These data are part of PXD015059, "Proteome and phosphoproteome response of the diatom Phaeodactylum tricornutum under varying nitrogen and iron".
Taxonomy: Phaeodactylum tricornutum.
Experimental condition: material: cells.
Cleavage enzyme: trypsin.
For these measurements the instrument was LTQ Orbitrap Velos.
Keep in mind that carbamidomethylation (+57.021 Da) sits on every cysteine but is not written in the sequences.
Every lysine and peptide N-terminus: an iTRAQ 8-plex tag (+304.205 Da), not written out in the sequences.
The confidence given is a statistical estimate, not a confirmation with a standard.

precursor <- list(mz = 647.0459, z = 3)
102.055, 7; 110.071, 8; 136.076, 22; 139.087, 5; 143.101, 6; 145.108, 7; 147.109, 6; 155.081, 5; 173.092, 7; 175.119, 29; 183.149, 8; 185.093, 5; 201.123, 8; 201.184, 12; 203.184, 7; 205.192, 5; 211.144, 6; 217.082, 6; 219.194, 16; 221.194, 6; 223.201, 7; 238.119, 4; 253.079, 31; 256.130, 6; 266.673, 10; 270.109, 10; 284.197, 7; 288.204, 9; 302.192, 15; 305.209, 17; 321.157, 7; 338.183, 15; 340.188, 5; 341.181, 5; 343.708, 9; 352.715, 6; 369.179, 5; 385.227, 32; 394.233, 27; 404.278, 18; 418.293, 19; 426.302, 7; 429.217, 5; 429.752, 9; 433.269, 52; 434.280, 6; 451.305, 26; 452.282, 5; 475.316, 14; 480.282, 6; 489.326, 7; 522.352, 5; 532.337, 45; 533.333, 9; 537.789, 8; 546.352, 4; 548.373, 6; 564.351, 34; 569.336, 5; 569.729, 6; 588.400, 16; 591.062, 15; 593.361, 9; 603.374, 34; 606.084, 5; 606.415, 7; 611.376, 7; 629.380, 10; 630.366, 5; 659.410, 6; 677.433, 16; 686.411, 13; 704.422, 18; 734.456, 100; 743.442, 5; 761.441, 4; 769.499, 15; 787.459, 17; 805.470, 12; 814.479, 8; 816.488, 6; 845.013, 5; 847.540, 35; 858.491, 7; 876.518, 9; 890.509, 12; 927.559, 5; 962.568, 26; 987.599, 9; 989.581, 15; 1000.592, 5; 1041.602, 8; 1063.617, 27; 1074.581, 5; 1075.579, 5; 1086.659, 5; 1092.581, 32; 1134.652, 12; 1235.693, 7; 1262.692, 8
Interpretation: QVATTATDIGILLYR
Probability correct: 99%
Could also be: -
Mods: only the fixed ones; Calculated monoisotopic mass: 1938.1093 Da; Mass error: +3.4 ppm; Explained intensity: 48%; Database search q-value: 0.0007; Organism: Phaeodactylum tricornutum; Observed mass: 1938.116 Da
Annotation:
136.076,immonium Y
155.081,AT-H2O internal
173.092,AT internal
175.119,y1
217.082,TD internal
284.197,IGI internal
321.157,y2-NH3
338.183,y2
433.269,b1
532.337,b2
564.351,y4
603.374,b3
677.433,y5
686.411,b4-H2O
704.422,b4
734.456,y6
787.459,b5-H2O
805.470,b5
847.540,y7
858.491,b6-H2O
876.518,b6
962.568,y8
1063.617,y9
1074.581,b8-H2O
1075.579,b8-H2O M+1
1092.581,b8
1134.652,y10
1235.693,y11
1262.692,b10